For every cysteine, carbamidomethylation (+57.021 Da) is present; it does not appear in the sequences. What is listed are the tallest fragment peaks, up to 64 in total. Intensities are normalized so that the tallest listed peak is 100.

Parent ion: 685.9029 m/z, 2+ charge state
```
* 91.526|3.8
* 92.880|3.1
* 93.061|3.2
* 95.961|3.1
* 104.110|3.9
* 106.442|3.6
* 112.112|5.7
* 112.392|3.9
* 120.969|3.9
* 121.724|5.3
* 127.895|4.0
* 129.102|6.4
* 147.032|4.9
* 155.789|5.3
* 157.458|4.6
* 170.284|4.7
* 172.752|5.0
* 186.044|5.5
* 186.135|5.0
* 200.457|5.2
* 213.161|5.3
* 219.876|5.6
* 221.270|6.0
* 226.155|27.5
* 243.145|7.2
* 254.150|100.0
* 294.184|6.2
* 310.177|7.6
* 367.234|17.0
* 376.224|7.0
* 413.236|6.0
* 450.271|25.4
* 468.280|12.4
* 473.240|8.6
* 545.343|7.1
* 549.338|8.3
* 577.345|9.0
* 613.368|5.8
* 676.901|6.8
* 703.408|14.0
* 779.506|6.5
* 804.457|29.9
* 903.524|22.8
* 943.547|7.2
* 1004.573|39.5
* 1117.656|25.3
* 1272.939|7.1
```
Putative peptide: GPVIISIQPGVYK (prob. 0.50)
Fragment ions:
y2	310.177
y7	804.457
y9	1004.573
y10	1117.656
b3	254.150
b4	367.234
y1-H2O	129.102
b6-H2O	549.338
a3	226.155
prec-H2O^2+	676.901
int(VI)	213.161

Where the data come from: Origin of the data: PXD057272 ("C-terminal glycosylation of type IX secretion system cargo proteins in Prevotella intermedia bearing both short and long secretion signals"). The sample was obtained from Prevotella intermedia ATCC 25611 = DSM 20706. Anaerobic culture 24 h; membrane, vesicle and culture fluid fractions; partial TFMS deglycosylation; SDS-PAGE into 12 gel segments, in-gel trypsin digestion; nanoLC-MS/MS on Orbitrap Fusion Lumos with FAIMS (-25/-45 V), HCD and targeted CID. The sample: strain: ATCC 25611; medium: brain-heart infusion and tryptic soy broth with hemin, vitamin K and cysteine; time: 24 h growth. The enzyme used for digestion was trypsin. Analysis was carried out on Orbitrap Fusion Lumos.